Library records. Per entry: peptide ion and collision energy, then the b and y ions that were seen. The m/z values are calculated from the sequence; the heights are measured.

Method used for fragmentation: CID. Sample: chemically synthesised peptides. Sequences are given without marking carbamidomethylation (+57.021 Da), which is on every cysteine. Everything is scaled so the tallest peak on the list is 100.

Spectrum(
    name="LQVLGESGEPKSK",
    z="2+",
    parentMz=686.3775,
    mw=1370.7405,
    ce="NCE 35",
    peakList={
    234.145: (4, "y_2"),
    242.150: (37, "b_2"),
    323.182: (1, "y_6(2+)"),
    341.218: (35, "b_3"),
    362.240: (1, "y_3"),
    454.302: (7, "b_4"),
    459.293: (54, "y_4"),
    511.324: (3, "b_5"),
    516.272: (3, "y_10(2+)"),
    565.806: (32, "y_11(2+)"),
    588.335: (3, "y_5"),
    629.836: (10, "y_12(2+)"),
    640.366: (8, "b_6"),
    645.357: (17, "y_6"),
    727.398: (5, "b_7"),
    732.389: (37, "y_7"),
    784.420: (2, "b_8"),
    861.431: (15, "y_8"),
    913.463: (25, "b_9"),
    918.453: (100, "y_9"),
    1031.537: (65, "y_10"),
    1130.605: (54, "y_11"),
    1138.610: (4, "b_11"),
    1225.642: (4, "b_12")
}
)

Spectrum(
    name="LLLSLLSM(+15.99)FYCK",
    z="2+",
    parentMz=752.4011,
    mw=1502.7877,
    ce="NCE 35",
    peakList={
    227.175: (6, "b_2"),
    307.143: (31, "y_2"),
    340.259: (6, "b_3"),
    427.292: (10, "b_4"),
    470.207: (36, "y_3"),
    482.717: (5, "y_7(2+)"),
    539.259: (5, "y_8(2+)"),
    540.376: (24, "b_5"),
    582.775: (3, "y_9(2+)"),
    617.275: (70, "y_4"),
    639.317: (44, "y_10(2+)"),
    653.460: (34, "b_6"),
    695.859: (7, "y_11(2+)"),
    740.492: (12, "b_7"),
    764.311: (24, "y_5"),
    851.343: (100, "y_6"),
    887.527: (14, "b_8"),
    964.427: (64, "y_7"),
    1034.595: (22, "b_9"),
    1077.511: (17, "y_8"),
    1164.543: (31, "y_9"),
    1197.659: (29, "b_10"),
    1277.627: (15, "y_10"),
    1357.689: (22, "b_11")
}
)

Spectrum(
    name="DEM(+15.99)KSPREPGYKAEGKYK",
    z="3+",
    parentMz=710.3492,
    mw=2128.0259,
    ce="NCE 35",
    peakList={
    245.077: (3, "b_2"),
    310.176: (8, "y_2"),
    392.112: (8, "b_3"),
    438.271: (3, "y_3"),
    495.293: (16, "y_4"),
    520.207: (5, "b_4"),
    570.806: (100, "y_10(2+)"),
    572.259: (16, "b_10(2+)"),
    607.239: (26, "b_5"),
    624.335: (11, "y_5"),
    653.790: (11, "b_11(2+)"),
    695.372: (29, "y_6"),
    704.292: (26, "b_6"),
    753.356: (13, "b_13(2+)"),
    761.904: (47, "y_13(2+)"),
    805.420: (87, "y_14(2+)"),
    817.878: (18, "b_14(2+)"),
    823.467: (13, "y_7"),
    846.388: (8, "b_15(2+)"),
    860.393: (13, "b_7"),
    869.468: (37, "y_15(2+)"),
    910.436: (42, "b_16(2+)"),
    942.985: (21, "y_16(2+)"),
    989.436: (39, "b_8"),
    991.967: (32, "b_17(2+)"),
    1043.552: (3, "y_9"),
    1140.605: (5, "y_10")
}
)

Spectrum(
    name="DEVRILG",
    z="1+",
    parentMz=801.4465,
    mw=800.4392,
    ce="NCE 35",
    peakList={
    245.077: (2, "b_2"),
    344.145: (2, "b_3"),
    458.309: (2, "y_4"),
    500.246: (13, "b_4"),
    557.377: (100, "y_5"),
    613.330: (4, "b_5"),
    686.420: (58, "y_6"),
    726.414: (11, "b_6")
}
)

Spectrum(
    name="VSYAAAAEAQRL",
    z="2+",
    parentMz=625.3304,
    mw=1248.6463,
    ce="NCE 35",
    peakList={
    288.203: (8, "y_2"),
    350.171: (1, "b_3"),
    416.262: (8, "y_3"),
    421.208: (4, "b_4"),
    487.299: (13, "y_4"),
    492.245: (6, "b_5"),
    532.280: (6, "y_10(2+)"),
    559.783: (100, "b_11(2+)"),
    563.282: (9, "b_6"),
    616.341: (24, "y_5"),
    634.320: (3, "b_7"),
    687.378: (18, "y_6"),
    758.416: (15, "y_7"),
    763.362: (7, "b_8"),
    829.453: (11, "y_8"),
    834.399: (7, "b_9"),
    900.490: (4, "y_9"),
    962.458: (9, "b_10"),
    1063.553: (1, "y_10")
}
)